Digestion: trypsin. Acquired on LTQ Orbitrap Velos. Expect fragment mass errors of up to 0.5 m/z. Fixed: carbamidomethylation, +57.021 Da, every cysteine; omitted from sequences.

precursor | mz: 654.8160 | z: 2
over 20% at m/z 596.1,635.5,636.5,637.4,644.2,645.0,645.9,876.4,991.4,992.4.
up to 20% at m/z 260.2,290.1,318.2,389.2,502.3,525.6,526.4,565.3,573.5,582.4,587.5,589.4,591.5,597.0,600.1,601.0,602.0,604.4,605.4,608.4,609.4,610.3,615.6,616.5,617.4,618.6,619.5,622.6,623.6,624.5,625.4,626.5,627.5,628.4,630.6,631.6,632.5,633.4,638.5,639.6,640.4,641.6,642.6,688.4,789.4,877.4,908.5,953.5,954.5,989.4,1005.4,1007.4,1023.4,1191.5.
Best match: VW[Dioxidation]DSTDALELK
Estimated confidence: high
Modified residues: dioxidation on W2; Precursor error: -5.4 ppm; Cleavages seen: 9 of 10; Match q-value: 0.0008; Observed mass: 1307.617 Da; Stretches of unproven order: L10-K11
Peak identities: 260.2 [y(2)], 389.2 [y(3)], 502.3 [y(4)], 573.5 [y(5)], 688.4 [y(6)], 789.4 [y(7)], 876.4 [y(8)], 991.4 [y(9)], 605.4 [y(10)^2], 318.2 [b(2)], 290.1 [a(2)], 645.9 [prec-18^2], 877.4 [y(8) iso1], 992.4 [y(9) iso1]